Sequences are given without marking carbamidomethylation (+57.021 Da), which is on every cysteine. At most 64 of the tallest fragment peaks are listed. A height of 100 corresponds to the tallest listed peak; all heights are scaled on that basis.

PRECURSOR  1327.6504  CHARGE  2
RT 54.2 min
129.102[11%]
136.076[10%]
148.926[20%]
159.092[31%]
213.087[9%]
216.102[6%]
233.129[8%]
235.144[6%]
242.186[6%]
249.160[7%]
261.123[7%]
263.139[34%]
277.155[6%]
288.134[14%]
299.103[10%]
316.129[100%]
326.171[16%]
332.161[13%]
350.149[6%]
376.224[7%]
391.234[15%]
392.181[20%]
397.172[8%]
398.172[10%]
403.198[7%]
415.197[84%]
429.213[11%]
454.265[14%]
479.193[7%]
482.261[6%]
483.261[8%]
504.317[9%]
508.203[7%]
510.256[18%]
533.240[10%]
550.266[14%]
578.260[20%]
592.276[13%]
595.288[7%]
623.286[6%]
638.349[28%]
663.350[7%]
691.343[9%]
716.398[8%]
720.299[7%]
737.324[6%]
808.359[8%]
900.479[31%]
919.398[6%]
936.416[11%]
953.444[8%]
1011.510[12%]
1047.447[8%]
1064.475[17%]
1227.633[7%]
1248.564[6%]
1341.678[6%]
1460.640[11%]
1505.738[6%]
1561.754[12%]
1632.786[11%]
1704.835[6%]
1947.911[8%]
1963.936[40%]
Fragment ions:
* 263.139 = y2
* 391.234 = y3
* 504.317 = y4
* 716.398 = y6
* 900.479 = y8
* 1227.633 = y11
* 1341.678 = y12
* 1561.754 = y14
* 1632.786 = y15
* 1963.936 = y18
* 316.129 = b2
* 415.197 = b3
* 578.260 = b4
* 691.343 = b5
* 1011.510 = y9-NH3
* 288.134 = a2
* 550.266 = a4
* 663.350 = a5
* 213.087 = PD internal
* 233.129 = PY-CO internal
* 242.186 = IK internal
* 249.160 = YI-CO internal
* 261.123 = PY internal
* 277.155 = YI internal
* 326.171 = PDI internal
* 332.161 = PYA internal
* 376.224 = VYI internal
* 392.181 = EVY internal
* 397.172 = PSPD internal
* 403.198 = PYAA internal
* 454.265 = PDIK internal
* 510.256 = PSPDI internal
* 623.286 = PYAAGY internal
* 638.349 = PSPDIK internal
* 136.076 = Imm-Y
* 159.092 = Imm-W
ID: WEVYIPYAAGYNAQQPSPDIKPF
Reliability: near certain, 99%
Bonds covered: 13 of 22 | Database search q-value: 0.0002 | Termini: one end was not made by the enzyme | Stretches of unproven order: W1-E2, P6-A8, G10-Y11, A13-Q15, P16-S17, P18-D19, P22-F23

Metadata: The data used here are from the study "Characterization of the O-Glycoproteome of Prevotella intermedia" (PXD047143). The sample was taken from Prevotella intermedia ATCC 25611 = DSM 20706. The sample: strain: ATCC 25611. The protease here was trypsin. Instrument of acquisition: Orbitrap Fusion Lumos.